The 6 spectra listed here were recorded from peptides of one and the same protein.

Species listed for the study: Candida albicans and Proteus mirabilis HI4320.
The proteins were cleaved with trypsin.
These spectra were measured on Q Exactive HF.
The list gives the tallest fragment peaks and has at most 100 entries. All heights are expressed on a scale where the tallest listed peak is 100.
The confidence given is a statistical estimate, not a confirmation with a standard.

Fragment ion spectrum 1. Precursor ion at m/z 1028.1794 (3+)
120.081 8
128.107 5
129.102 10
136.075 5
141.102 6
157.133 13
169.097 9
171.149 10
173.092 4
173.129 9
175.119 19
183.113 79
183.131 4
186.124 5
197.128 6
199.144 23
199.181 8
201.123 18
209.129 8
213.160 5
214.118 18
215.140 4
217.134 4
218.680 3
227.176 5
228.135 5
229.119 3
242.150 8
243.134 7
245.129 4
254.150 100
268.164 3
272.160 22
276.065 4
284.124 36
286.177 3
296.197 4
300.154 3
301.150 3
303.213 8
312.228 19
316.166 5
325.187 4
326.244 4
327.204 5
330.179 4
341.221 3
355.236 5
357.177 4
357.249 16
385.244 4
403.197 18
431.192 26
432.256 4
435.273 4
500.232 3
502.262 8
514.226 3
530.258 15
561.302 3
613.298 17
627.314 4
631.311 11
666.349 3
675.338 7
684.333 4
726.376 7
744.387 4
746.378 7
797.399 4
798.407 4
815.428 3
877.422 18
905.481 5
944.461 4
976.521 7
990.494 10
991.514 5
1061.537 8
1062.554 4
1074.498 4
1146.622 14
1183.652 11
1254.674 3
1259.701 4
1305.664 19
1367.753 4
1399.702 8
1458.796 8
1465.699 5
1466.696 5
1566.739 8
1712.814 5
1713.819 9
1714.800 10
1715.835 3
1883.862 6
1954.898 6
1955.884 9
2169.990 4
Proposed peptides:
1. VTAIPADFVTIASTETC(cam)PFAIMANEEKR | confident, 99%
Peak annotations:
y(1): 175.119
y(2): 303.213
y(3): 432.256
y(4): 561.302
y(5): 675.338
y(6): 746.378
y(7): 877.422
y(8): 990.494
y(9): 1061.537
y(11): 1305.664
y(12): 1465.699
y(13): 1566.739
y(16): 1883.862
y(17): 1954.898
b(2): 201.123
b(3): 272.160
b(4): 385.244
b(8): 815.428
b(2)-H2O: 183.113
b(3)-H2O: 254.150
a(2): 173.129
a(4): 357.249
internal-TAI-H2O: 268.164
internal-PAD: 284.124
internal-TAI: 286.177
internal-PFA: 316.166
internal-PADF: 431.192
internal-PADFV: 530.258
internal-PADFVT: 631.311
immonium F: 120.081
y(12) M+1: 1466.696
Probable co-eluting peptide: VVLIQLDSVTDGKPTAEQLEFMTNLYR/3 at m/z 1027.54, with b(2) 199.144, b(3) 312.228, y(6) 797.399, y(7) 944.461, b(11) 1183.652

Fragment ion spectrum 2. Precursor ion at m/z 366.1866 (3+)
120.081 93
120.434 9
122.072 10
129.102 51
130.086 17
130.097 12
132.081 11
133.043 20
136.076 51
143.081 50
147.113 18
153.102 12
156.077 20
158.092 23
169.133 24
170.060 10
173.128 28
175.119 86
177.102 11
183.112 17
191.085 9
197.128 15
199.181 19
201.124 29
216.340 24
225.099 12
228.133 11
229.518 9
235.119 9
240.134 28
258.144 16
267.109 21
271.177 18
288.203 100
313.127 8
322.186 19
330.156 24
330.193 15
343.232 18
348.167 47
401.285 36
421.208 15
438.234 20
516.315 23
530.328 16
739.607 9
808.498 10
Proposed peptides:
1. KEYC(cam)DLLR | confident, 99%
Peak annotations:
y(1): 175.119
y(2): 288.203
y(3): 401.285
y(4): 516.315
b(2): 258.144
b(3): 421.208
y(1)-NH3: 158.092
y(2)-NH3: 271.177
b(2)-H2O: 240.134
immonium C(cam): 133.043
immonium Y: 136.076

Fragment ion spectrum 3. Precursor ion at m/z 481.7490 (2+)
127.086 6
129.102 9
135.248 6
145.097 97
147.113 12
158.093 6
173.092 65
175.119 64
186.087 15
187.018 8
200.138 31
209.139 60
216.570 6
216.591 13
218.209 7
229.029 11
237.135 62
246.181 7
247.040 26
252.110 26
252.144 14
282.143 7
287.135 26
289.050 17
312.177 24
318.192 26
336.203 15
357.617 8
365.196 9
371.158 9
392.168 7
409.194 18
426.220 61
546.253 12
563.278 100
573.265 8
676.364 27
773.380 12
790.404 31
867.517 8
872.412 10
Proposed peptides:
1. TANIHNHR | confident, 99%
Peak annotations:
y(1): 175.119
y(2): 312.177
y(3): 426.220
y(4): 563.278
y(4)++: 282.143
y(5): 676.364
y(6): 790.404
b(2): 173.092
b(3): 287.135
y(1)-NH3: 158.093
y(3)-NH3: 409.194
y(4)-NH3: 546.253
y(6)-NH3: 773.380
a(2): 145.097
internal-AN: 186.087
internal-HN: 252.110

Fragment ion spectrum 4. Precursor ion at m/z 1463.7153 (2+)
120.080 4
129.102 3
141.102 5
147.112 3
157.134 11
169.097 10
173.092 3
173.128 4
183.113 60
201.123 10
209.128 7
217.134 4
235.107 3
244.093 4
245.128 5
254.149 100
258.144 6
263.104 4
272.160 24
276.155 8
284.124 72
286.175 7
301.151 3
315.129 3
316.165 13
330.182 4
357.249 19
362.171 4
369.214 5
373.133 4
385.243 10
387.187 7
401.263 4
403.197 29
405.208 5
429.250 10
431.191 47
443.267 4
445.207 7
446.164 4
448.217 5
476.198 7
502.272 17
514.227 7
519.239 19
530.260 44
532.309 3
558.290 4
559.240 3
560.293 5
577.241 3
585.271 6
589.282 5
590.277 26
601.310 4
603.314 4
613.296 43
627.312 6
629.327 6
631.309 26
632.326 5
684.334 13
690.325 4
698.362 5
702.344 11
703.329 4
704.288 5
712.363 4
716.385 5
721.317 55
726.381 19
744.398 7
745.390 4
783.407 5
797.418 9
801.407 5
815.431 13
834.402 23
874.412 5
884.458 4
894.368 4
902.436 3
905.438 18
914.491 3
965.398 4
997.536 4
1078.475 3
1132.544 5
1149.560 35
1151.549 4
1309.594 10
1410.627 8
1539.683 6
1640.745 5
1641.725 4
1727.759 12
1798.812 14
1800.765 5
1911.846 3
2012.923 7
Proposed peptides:
1. VTAIPADFVTIASTETC(cam)PFAIMANEEK | confident, 99%
Peak annotations:
y(1): 147.112
y(2): 276.155
y(4): 519.239
y(5): 590.277
y(6): 721.317
y(7): 834.402
y(8): 905.438
y(10): 1149.560
y(11): 1309.594
y(12): 1410.627
y(13): 1539.683
y(15): 1727.759
y(16): 1798.812
y(18): 2012.923
b(2): 201.123
b(3): 272.160
b(4): 385.243
b(8): 815.431
b(9): 914.491
y(1)-H2O: 129.102
y(2)-H2O: 258.144
y(3)-H2O: 387.187
y(6)-NH3: 704.288
y(10)-NH3: 1132.544
b(2)-H2O: 183.113
b(3)-H2O: 254.149
b(8)-H2O: 797.418
b(10)-H2O: 997.536
a(2): 173.128
a(4): 357.249
internal-PA-CO: 141.102
internal-PA: 169.097
internal-TA: 173.092
internal-PF-CO: 217.134
internal-DF-CO: 235.107
internal-NE: 244.093
internal-PF: 245.128
internal-DF: 263.104
internal-PAD: 284.124
internal-TAI: 286.175
internal-ANE: 315.129
internal-PFA: 316.165
internal-DFV: 362.171
internal-NEE: 373.133
internal-PFAI: 429.250
internal-PADF: 431.191
internal-C(cam)PFA: 476.198
internal-PADFV: 530.260
internal-PADFVT: 631.309
immonium F: 120.080

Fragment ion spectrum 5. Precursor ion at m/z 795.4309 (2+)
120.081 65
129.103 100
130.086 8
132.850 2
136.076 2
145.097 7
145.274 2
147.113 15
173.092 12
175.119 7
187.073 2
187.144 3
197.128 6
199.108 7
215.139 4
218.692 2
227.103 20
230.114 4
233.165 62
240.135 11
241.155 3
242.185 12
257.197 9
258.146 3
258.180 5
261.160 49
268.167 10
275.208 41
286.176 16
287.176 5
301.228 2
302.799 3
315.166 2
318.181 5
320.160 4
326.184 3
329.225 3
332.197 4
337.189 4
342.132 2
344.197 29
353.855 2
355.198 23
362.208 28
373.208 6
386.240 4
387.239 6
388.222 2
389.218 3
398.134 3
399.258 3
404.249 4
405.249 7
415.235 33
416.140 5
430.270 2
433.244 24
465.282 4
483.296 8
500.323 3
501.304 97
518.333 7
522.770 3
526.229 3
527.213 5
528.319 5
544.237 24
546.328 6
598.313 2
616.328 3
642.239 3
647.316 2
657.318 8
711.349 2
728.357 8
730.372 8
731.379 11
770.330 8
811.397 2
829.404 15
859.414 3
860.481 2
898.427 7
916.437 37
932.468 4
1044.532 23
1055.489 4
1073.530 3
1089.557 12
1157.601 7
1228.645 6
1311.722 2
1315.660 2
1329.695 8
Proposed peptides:
1. FLTALKGENDPEKK | confident, 99%
Peak annotations:
y(1): 147.113
y(2): 275.208
y(3): 404.249
y(4): 501.304
y(5): 616.328
y(6): 730.372
y(7): 859.414
y(8): 916.437
y(9): 1044.532
y(9)++: 522.770
y(11): 1228.645
y(12): 1329.695
b(2): 261.160
b(3): 362.208
b(4): 433.244
b(5): 546.328
b(8): 860.481
b(10): 1089.557
b(12): 1315.660
y(1)-H2O: 129.103
y(1)-NH3: 130.086
y(2)-H2O: 257.197
y(2)-NH3: 258.180
y(3)-H2O: 386.240
y(4)-H2O: 483.296
y(5)-H2O: 598.313
y(8)-H2O: 898.427
b(3)-H2O: 344.197
b(4)-H2O: 415.235
b(5)-H2O: 528.319
a(2): 233.165
a(4): 405.249
a(5): 518.333
internal-TA-CO: 145.097
internal-TA: 173.092
internal-GE: 187.073
internal-LT-CO: 187.144
internal-LT-H2O: 197.128
internal-PE-CO: 199.108
internal-LT: 215.139
internal-PE: 227.103
internal-EK-H2O: 240.135
internal-LK: 242.185
internal-EK: 258.146
internal-LTA-H2O: 268.167
internal-LTA: 286.176
internal-KGE: 315.166
internal-PEK-H2O: 337.189
internal-DPE: 342.132
internal-PEK: 355.198
internal-LTAL: 399.258
internal-GEND: 416.140
immonium F: 120.081

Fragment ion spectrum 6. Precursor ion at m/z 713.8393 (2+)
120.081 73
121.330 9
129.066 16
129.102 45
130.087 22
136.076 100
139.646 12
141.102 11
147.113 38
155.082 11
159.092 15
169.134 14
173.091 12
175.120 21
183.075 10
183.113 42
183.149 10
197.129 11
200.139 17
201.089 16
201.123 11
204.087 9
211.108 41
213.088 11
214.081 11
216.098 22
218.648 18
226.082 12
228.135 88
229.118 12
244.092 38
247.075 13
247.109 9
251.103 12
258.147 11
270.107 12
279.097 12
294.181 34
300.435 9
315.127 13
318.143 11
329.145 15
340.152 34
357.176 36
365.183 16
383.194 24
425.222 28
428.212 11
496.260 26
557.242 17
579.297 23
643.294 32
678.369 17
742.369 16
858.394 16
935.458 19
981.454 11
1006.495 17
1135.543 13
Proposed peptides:
1. LNEAEQVM(ox)AMFK | confident, 99%
Peak annotations:
y(1): 147.113
y(2): 294.181
y(3): 425.222
y(4): 496.260
y(5): 643.294
y(6): 742.369
b(2): 228.135
b(3): 357.176
b(4): 428.212
y(1)-H2O: 129.102
y(1)-NH3: 130.087
y(5)-CH4SO: 579.297
y(6)-CH4SO: 678.369
y(8)-H2O: 981.454
y(10)-CH4SO: 1135.543
b(2)-NH3: 211.108
b(3)-NH3: 340.152
a(2): 200.139
internal-AEQ: 329.145
immonium F: 120.081

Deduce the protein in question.
GMP synthase [glutamine-hydrolyzing] (guaA, B4EY59, Proteus mirabilis).

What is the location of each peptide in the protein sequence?
TANIHNHR (2-9), VTAIPADFVTIASTETCPFAIMANEEK (147-173), VTAIPADFVTIASTETCPFAIMANEEKR (147-174), LNEAEQVMAMFK (267-278), FLTALKGENDPEKK (294-307), KEYCDLLR (418-425).

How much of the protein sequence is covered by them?
Coverage = 70/525 residues = 13%.